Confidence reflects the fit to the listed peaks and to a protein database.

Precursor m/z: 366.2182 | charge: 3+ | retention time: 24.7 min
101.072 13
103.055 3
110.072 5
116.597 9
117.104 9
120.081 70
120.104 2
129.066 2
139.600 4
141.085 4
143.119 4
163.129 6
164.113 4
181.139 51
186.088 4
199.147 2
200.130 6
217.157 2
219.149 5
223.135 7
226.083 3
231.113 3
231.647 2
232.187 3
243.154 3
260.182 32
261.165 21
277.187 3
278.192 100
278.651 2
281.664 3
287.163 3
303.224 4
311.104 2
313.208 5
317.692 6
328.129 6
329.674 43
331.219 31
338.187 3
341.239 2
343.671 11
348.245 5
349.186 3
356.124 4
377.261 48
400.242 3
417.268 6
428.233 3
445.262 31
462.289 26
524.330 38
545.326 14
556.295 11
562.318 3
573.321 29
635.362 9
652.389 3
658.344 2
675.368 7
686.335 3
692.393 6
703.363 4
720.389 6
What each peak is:
y1 +R[+6.0201]	181.139
y2 +P	278.192
y2^2	139.600
y3 +V	377.261
y4 +F	524.330
y5 +Q	652.389
b2 +R[+6.0201]P	260.182
b3 +A	331.219
b4 +N	445.262
b4^2	223.135
b5 +Q	573.321
b5^2	287.163
b6 +F	720.389
y1-H2O	163.129
y1-NH3	164.113
y2-NH3	261.165
y5-NH3	635.362
b2-NH3	243.154
b3-H2O	313.208
b4-NH3	428.233
b5-NH3	556.295
b5-NH3^2	278.651
b6-NH3	703.363
a2	232.187
a3	303.224
a4	417.268
a5	545.326
a6	692.393
internal AN	186.088
imm Q	101.072
imm F	120.081
Peptide matches: {"R[+6.0201]PANQFVPR[+6.0201]": 0.99}
Modifications: a heavy SILAC label on R1 and a heavy SILAC label on R9
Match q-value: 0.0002
From protein: Casein kinase II subunit beta (CSNK2B, P67870)
Protein's organism: Homo sapiens
Precursor neutral mass: 1095.633 Da
Order taken from the database: R1-P2

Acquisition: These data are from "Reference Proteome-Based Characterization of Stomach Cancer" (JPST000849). Species sampled: Homo sapiens. Conditions of this sample: strain: SNU-1; material: cells; health: stomach cancer; fraction: fraction 7. The peptides result from digestion with trypsin. Mass spectrometer Q Exactive, fragmentation HCD.